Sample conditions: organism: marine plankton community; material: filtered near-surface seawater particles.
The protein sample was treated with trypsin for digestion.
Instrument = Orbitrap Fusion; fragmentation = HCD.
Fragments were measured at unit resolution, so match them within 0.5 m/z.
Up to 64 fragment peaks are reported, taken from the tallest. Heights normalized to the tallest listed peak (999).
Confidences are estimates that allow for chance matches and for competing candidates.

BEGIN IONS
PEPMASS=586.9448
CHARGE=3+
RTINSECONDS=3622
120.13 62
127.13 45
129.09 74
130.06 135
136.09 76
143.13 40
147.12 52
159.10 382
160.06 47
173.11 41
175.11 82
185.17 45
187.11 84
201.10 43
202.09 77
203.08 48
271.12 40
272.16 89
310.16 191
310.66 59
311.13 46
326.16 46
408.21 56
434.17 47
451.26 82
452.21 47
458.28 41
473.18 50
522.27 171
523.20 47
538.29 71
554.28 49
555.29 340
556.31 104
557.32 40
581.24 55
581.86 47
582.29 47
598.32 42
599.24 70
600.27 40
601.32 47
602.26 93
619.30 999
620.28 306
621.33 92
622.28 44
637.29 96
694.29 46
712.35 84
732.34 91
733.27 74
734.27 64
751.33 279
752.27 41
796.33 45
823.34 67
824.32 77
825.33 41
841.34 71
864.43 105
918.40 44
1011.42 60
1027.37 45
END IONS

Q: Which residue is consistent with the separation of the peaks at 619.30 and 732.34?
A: The two peaks differ by 113.04; this matches leucine or isoleucine (L/I), residue mass 113.08.

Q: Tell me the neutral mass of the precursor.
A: In daltons, 1757.813, from (m/z − 1.00728) × 3.

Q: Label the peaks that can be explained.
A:
- 147.12: y1 +K
- 408.21: y3 +NM(ox)
- 522.27: y4 +N
- 619.30: y5 +P
- 310.16: y5²⁺
- 732.34: y6 +I
- 918.40: y7 +W
- 202.09: b2 +NS
- 599.24: b5 +SYF
- 712.35: b6 +I
- 841.34: b7 +E
- 1027.37: b8 +W
- 129.09: y1-H2O
- 130.06: y1-NH3
- 601.32: y5-H2O
- 602.26: y5-NH3
- 271.12: b3-H2O
- 272.16: b3-NH3
- 434.17: b4-H2O
- 694.29: b6-H2O
- 824.32: b7-NH3
- 120.13: F immonium
- 136.09: Y immonium
- 159.10: W immonium
- 523.20: y4+i
- 620.28: y5+i
- 825.33: b7-NH3+i

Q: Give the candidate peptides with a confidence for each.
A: NSSYFIEWIPNNM(ox)K (prob. 99%)

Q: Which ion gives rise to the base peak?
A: m/z 619.30: y5, the last 5 residues (PNNMK), charge 1+.